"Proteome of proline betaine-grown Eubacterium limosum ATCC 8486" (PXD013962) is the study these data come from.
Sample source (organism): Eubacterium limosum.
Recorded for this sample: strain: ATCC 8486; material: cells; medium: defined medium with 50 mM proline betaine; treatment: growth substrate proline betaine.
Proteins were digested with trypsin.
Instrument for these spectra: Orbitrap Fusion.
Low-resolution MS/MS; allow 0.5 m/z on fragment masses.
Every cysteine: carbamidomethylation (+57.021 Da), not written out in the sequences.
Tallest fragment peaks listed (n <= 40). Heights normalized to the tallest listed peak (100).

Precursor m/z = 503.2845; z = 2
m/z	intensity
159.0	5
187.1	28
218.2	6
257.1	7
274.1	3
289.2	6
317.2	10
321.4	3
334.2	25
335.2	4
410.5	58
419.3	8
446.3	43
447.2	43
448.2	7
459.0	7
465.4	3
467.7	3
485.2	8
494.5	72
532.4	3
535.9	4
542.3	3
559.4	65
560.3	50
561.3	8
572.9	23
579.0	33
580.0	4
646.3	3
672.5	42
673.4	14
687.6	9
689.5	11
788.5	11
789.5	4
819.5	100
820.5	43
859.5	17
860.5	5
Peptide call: GEFLLEVAK
Probability: 99%
Precursor error: +0.2 ppm
Share of listed intensity explained: 77%
Bond coverage: 7 of 8
Measured neutral mass: 1004.554 Da
Stretches of unproven order: G1-E2
Explained peaks:
y2	218.2
y3	317.2
y4	446.3
y5	559.4
y6	672.5
y7	819.5
y7^2+	410.5
b2	187.1
b3	334.2
b4	447.2
b6	689.5
b7	788.5
b8	859.5
a2	159.0
a4	419.3
a5	532.4
precursor-H2O^2+	494.5
b4 isotope	448.2
y6 isotope	673.4
b7 isotope	789.5
y7 isotope	820.5
b8 isotope	860.5